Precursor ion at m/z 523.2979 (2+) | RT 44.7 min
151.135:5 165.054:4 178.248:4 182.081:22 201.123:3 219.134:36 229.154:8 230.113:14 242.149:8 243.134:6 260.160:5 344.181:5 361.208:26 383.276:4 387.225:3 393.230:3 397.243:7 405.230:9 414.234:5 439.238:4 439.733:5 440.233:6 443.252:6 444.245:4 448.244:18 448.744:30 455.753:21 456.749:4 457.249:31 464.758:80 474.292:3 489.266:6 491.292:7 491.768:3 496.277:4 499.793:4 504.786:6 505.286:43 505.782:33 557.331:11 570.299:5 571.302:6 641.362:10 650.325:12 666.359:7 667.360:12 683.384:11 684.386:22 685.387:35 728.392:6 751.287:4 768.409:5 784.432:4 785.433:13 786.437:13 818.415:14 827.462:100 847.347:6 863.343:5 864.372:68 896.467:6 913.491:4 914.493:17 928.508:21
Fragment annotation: 260.16 y2 +QL | 361.21 y3 +T | 489.27 y4 +Q | 444.25 b4 | 557.33 b5 +L | 685.39 b6 +Q | 786.44 b7 +T | 914.49 b8 +Q | 242.15 y2-H2O | 243.13 y2-NH3 | 344.18 y3-NH3 | 448.74 b8-H2O²⁺
Proposed peptide: KLSDLQTQL
Probability: 0.95
PTMs: none | Monoisotopic mass: 1044.5815 Da | Error: -0.3 ppm | Intensity explained: 18% | Bond coverage: 5 of 8 | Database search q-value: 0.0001 | Organism: Homo sapiens | Precursor neutral mass: 1044.581 Da | Order not shown by the fragments: K1-D4

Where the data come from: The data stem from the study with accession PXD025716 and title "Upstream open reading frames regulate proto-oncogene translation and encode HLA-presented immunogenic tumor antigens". organism=Homo sapiens. Conditions of this sample: material: CD34-enriched hematopoietic progenitor cells from mobilized blood; clinical group: benign (no hematological malignancy); extract: HLA class I peptides (W6/32 immunoaffinity); method: nano-LC-MS/MS, Orbitrap Fusion Lumos, CID, positive. Undigested sample; no protease applied. Fragmentation: CID.